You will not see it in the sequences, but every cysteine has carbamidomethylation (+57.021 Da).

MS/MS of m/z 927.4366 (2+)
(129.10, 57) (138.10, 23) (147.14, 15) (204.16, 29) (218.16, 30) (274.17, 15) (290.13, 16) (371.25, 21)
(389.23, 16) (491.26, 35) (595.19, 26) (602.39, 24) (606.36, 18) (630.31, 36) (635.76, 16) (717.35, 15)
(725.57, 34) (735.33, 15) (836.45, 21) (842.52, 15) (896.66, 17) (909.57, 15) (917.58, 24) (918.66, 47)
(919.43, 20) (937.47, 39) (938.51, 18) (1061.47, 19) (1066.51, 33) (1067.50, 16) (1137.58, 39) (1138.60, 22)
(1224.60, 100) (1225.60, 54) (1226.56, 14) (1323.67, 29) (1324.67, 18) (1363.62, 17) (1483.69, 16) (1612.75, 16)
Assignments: 147.14: y1 +K, 218.16: y2 +A, 491.26: y4 +CI, 606.36: y5 +D, 735.33: y6 +E, 836.45: y7 +T, 937.47: y8 +T, 1066.51: y9 +E, 1137.58: y10 +A, 1224.60: y11 +S, 1323.67: y12 +V, 1483.69: y13 +C, 1612.75: y14 +E, 371.25: b3 +KIE, 630.31: b5 +CV, 917.58: b8 +SAE, 1363.62: b12, 129.10: y1-H2O, 602.39: a5, 717.35: b6 or y6-H2O, 918.66: parent-H2O^2, 938.51: y8 13C, 1067.50: y9 13C, 1138.60: y10 13C, 1225.60: y11 13C, 1324.67: y12 13C
Call: KIECVSAETTEDCIAK
Confidence: 99%
Mods: only the fixed ones
Calculated monoisotopic mass: 1852.8547 Da
Precursor mass error: +2.1 ppm
Protein match: Serotransferrin (TF, P02787)
Residues: 384-399
Protein's organism: Homo sapiens
Measured neutral mass: 1852.859 Da
Peptide ends: one end was not made by the enzyme

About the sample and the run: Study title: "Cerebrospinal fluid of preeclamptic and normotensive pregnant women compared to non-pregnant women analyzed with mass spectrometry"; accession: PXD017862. The sample under study is from Homo sapiens. CSF (1 mL) taken before anesthetic administration, centrifuged within one hour, stored at -80 °C; label-free LC-MS/MS on an Orbitrap Fusion Lumos. Recorded for this sample: material: cerebrospinal fluid. Digestion protease: trypsin. MS instrument: Orbitrap Fusion Lumos | fragmentation: HCD. Low-resolution MS/MS; allow 0.5 m/z on fragment masses.